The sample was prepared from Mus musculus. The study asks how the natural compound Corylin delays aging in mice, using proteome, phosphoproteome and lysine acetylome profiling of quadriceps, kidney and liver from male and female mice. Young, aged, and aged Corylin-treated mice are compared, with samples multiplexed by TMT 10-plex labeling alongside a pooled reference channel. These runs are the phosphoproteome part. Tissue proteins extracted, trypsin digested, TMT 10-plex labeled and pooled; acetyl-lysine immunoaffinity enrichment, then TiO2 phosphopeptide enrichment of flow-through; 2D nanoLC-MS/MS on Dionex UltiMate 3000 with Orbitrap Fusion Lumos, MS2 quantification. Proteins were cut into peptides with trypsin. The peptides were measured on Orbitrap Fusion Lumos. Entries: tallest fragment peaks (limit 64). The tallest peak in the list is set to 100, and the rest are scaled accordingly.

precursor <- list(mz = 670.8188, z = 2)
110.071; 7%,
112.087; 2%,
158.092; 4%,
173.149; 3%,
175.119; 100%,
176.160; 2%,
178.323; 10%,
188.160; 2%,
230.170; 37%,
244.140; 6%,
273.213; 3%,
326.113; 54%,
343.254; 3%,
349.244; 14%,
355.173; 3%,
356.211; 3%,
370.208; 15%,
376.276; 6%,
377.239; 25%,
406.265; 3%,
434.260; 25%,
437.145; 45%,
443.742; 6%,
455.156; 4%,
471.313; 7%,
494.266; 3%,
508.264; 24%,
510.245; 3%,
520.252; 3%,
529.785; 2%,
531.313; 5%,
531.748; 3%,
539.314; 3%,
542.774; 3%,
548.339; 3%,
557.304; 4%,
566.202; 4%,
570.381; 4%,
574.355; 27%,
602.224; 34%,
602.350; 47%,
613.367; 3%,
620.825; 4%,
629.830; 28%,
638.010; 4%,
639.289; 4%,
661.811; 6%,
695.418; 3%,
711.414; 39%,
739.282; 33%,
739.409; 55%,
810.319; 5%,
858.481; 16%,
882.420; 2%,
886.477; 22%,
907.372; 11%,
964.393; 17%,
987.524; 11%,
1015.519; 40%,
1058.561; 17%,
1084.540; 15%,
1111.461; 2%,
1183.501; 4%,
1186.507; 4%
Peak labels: y1 +R (175.119) | y2 +C[Trioxidation] (326.113) | y3 +E (455.156) | y4 +F (602.224) | y5 +H (739.282) | y6 +A (810.319) | y7 +P (907.372) | y8 +G (964.393) | b1 +[TMT6plex]-F (377.239) | b2 +G (434.260) | b3 +P (531.313) | b4 +A (602.350) | b5 +H (739.409) | b5++ (370.208) | b6 +F (886.477) | b6++ (443.742) | b7 +E (1015.519) | b7++ (508.264) | y1-NH3 (158.092) | y3-H2O (437.145) | a1 (349.244) | a2 (406.265) | a4 (574.355) | a5 (711.414) | a6 (858.481) | a7 (987.524) | precursor-H2O++ (661.811) | immonium H (110.071) | immonium R-NH3 (112.087) | cleaved tag (230.170)
Plausible peptides:
1. [TMT6plex]-FGPAHFEC[Trioxidation]R (90%)
Theoretical neutral mass: 1339.6182 Da | Share of listed intensity explained: 81% | Cleavages seen: 8 of 8 | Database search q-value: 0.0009 | From protein: Titin (Ttn, A2ASS6) | Species: Mus musculus | Observed mass: 1339.623 Da | Residues the ladder does not order: none